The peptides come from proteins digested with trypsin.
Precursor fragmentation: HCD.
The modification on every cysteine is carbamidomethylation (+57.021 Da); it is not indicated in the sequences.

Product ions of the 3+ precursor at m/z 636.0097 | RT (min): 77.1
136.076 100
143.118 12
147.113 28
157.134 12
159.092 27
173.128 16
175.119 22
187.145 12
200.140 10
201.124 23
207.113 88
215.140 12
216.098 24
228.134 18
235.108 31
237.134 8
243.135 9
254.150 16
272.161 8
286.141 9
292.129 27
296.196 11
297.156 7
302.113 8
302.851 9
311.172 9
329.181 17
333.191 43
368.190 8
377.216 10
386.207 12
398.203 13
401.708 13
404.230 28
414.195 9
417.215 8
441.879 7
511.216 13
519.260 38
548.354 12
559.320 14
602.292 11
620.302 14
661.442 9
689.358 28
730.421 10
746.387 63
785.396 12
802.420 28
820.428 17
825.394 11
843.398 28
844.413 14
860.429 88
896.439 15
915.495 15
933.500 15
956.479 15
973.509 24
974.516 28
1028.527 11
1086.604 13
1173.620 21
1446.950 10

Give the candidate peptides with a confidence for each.
AYGLTNLSLLNGGLDAWK (confidence 0.99)

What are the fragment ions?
{"imm Y": 136.08, "y1": 147.11, "imm W": 159.09, "int. LS-CO": 173.13, "int. LT-CO": 187.15, "int. NL-CO": 200.14, "int. LS": 201.12, "a2": 207.11, "int. LT": 215.14, "int. TN": 216.10, "int. NL": 228.13, "b2": 235.11, "int. GLT-H2O": 254.15, "int. GLT": 272.16, "int. GLD": 286.14, "b3": 292.13, "int. LTN-H2O": 311.17, "int. LTN": 329.18, "y2": 333.19, "y3": 404.23, "y4": 519.26, "b6-H2O": 602.29, "b6": 620.30, "y6": 689.36, "y7": 746.39, "b8-H2O": 802.42, "b8": 820.43, "y8-NH3": 843.40, "y8": 860.43, "b9-H2O": 915.50, "b9": 933.50, "y9-NH3": 956.48, "y9": 973.51, "y9 isotope": 974.52, "y10": 1086.60, "y11": 1173.62}

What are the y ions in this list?
y1, y2, y3, y4, y6, y7, y8, y9, y10 and y11.

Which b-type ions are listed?
b2, b3, b6, b8 and b9.

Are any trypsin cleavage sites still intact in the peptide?
Missed sites: 0.